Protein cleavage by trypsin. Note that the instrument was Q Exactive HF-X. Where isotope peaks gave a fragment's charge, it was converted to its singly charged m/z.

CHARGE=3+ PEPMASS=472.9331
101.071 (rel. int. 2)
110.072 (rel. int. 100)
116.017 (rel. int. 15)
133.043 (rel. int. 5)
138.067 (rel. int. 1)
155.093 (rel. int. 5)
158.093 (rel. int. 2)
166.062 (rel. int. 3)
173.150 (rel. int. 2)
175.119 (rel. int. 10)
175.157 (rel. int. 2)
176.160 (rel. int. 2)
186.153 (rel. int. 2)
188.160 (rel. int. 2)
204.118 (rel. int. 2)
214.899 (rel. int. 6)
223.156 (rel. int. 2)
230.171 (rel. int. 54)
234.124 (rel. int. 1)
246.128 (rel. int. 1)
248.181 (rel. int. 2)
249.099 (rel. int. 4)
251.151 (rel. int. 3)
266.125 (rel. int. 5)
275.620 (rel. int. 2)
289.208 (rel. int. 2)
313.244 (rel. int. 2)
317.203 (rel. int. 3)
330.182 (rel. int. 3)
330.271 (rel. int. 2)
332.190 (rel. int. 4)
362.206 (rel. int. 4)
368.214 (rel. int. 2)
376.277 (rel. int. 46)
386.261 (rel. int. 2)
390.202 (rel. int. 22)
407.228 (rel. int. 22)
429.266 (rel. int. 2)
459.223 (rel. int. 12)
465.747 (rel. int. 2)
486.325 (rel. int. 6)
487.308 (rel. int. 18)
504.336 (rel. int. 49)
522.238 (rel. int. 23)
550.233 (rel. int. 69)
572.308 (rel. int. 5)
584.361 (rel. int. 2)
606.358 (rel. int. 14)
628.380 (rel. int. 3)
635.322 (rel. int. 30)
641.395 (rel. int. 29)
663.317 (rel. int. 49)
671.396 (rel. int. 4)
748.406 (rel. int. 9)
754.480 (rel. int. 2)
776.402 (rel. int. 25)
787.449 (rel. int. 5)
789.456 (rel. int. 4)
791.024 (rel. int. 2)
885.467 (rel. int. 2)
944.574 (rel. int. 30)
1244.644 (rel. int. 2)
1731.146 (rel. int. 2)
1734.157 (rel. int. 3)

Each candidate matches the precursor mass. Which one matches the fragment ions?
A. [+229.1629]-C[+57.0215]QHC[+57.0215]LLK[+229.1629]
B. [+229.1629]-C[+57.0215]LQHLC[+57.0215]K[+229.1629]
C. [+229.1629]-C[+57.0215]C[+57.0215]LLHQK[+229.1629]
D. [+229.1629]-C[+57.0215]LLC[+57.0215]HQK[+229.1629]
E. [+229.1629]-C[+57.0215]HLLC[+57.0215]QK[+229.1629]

(C)

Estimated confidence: 0.99
Ion assignments: y(1) at 376.28; y(2) at 504.34; y(3) at 641.40; y(4) at 754.48; b(1) at 390.20; b(2) at 550.23; b(3) at 663.32; b(4) at 776.40; y(2)-H2O at 486.33; y(2)-NH3 at 487.31; a(1) at 362.21; a(2) at 522.24; a(3) at 635.32; a(4) at 748.41; int. LH-CO at 223.16; int. LH at 251.15; int. HQ at 266.13; immonium Q at 101.07; immonium H at 110.07; immonium C(cam) at 133.04; whole tag at 230.17